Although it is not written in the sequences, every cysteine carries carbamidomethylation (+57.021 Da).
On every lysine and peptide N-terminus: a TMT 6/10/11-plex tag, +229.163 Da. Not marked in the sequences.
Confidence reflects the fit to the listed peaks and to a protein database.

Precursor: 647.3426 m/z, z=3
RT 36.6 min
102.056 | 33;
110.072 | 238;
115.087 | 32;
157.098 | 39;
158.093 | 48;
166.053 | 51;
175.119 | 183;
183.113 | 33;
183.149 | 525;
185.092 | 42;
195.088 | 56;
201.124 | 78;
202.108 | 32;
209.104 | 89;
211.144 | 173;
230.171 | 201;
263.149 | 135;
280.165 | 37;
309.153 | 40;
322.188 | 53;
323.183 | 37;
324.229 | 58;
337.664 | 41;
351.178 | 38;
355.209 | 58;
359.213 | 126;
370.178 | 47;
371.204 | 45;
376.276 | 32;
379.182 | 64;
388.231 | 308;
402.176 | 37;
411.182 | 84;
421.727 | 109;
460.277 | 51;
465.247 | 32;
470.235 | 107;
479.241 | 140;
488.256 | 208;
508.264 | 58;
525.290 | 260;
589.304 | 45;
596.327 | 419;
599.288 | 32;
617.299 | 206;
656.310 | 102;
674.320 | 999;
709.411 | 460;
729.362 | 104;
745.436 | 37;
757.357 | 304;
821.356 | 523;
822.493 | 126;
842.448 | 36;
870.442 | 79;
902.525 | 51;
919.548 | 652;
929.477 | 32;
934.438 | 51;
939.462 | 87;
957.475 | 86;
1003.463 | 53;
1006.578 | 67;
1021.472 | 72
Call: EEEGM[Oxidation]LSPILAHGGVR
Confidence: very high, 99%
Alternative assignments: none
Modifications: oxidation on M5 | Chemical formula: C80[13C]4H139N22[15N]O27S | Calculated mass: 1939.0036 Da | Explained intensity: 86% | Cleavages seen: 13 of 15 | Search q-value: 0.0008 | Protein match: AP-1 complex subunit mu-1 (Ap1m1, P35585) | Measured neutral mass: 1939.006 Da
Ion assignments:
b4	674.32
y9	919.55
int PI-CO	183.15
b5	821.36
y7	709.41
y6	596.33
y4	388.23
b5-CH4SO	757.36
y5	525.29
imm. H	110.07
b2	488.26
b3	617.30
intact tag	230.17
y1	175.12
int PI	211.14
y5²⁺	263.15
b1	359.21
y8	822.49
b4-H2O	656.31
int AH	209.10
b7-CH4SO	957.48
b6-CH4SO	870.44
int LS	201.12
b7	1021.47
y10	1006.58
y7²⁺	355.21
int PIL	324.23
y5-NH3	508.26
int HG	195.09
int LAH	322.19
b7-H2O	1003.46
b6	934.44
y9²⁺	460.28
y9-NH3	902.53
y1-NH3	158.09
y4-NH3	371.20
a3	589.30
int SP	185.09
int GV	157.10
int HGGV	351.18
imm. E	102.06
int LS-H2O	183.11
b3-H2O	599.29

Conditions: Organism: Mus musculus. Sample conditions: strain: C57BL/6 background; material: tibialis anterior muscle; health: mixed: healthy and Duchenne muscular dystrophy models; time: 16 weeks of age; multiplexed genotypes: wild type, mdx, mdx52 (3 mice each); fraction: IEF fraction 69. Protein cleavage by trypsin. Instrument used: Q Exactive. Fragmentation used: HCD.